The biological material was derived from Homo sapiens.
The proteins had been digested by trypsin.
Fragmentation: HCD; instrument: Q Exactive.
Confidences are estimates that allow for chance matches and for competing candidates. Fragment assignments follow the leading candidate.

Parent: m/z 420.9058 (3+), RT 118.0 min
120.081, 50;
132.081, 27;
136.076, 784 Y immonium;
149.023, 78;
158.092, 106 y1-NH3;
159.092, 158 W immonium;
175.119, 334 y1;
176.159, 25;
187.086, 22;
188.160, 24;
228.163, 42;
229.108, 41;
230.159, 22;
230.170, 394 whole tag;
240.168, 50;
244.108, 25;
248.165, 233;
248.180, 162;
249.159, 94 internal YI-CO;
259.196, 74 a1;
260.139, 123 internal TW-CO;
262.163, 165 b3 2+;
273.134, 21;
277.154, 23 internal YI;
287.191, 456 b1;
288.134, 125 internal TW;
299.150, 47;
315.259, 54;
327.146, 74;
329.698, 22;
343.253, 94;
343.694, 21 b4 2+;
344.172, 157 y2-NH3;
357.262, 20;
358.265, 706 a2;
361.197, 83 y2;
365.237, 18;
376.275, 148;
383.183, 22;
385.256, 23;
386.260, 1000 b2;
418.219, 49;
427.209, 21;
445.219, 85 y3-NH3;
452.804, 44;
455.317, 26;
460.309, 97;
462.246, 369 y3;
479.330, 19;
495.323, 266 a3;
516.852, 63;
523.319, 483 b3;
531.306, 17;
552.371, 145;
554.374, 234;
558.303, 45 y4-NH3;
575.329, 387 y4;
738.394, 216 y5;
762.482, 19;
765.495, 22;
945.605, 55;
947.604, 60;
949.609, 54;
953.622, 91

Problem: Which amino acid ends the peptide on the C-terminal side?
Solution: Arginine, written R.

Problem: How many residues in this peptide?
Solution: 8 residues in total.

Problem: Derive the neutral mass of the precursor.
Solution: 1259.696 Da, the result of (m/z minus 1.00728) times 3.

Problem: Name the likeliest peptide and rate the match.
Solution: (tmt)-GVHYITWR (0.99)

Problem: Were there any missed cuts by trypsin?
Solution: It has none.

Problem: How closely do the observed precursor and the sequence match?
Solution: m/z (calc) = 420.9065; error = -1.8 ppm.

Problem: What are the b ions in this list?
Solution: b1, b2, b3 and b4.